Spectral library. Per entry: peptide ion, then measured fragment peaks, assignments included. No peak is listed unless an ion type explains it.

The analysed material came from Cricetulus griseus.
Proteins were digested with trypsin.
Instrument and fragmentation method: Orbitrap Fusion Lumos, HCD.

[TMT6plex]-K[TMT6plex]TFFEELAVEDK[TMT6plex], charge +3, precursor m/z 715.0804
120.081 | 13 immonium F
230.170 | 100 tag ion
246.156 | 32 y2^2
376.276 | 60 y1
491.303 | 14 y2
556.331 | 26 b5^2
620.346 | 25 y3
620.853 | 58 b6^2
677.395 | 20 b7^2
712.913 | 14 b8^2
719.414 | 17 y4
790.451 | 19 y5
Chance of being right: 0.99

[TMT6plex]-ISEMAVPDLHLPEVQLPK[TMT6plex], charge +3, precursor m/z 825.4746
199.108 | 5 internal PE-CO
213.087 | 19 internal PD
223.155 | 9 internal LH-CO
227.103 | 14 internal PE
230.170 | 42 tag ion
251.150 | 13 internal LH
315.260 | 5 a1
326.172 | 16 internal PDL
343.255 | 8 b1
376.277 | 22 y1
454.230 | 12 internal PEVQ
463.230 | 6 internal PDLH
473.329 | 98 y2
559.330 | 12 b3
567.315 | 7 internal PEVQL
586.413 | 14 y3
661.853 | 8 b10^2
690.370 | 22 b4
697.445 | 6 y4-NH3
714.472 | 8 y4
733.412 | 4 a5
761.407 | 72 b5
813.541 | 8 y5
832.481 | 9 a6
860.475 | 100 b6
1039.635 | 38 y7
1072.555 | 59 b8
1157.645 | 5 a9
1185.639 | 33 b9
Chance of being right: 0.99

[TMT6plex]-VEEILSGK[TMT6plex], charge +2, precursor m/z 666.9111
230.170 | 100 tag ion
301.244 | 24 a1
329.239 | 18 b1
376.276 | 23 y1
430.286 | 11 a2
433.297 | 16 y2
458.281 | 20 b2
520.330 | 26 y3
559.329 | 11 a3
587.324 | 43 b3
633.414 | 23 y4
657.906 | 6 prec-H2O^2
672.414 | 8 a4
700.408 | 30 b4
746.498 | 14 y5
813.492 | 22 b5
875.540 | 12 y6
900.527 | 11 b6
1004.583 | 21 y7
Chance of being right: 0.99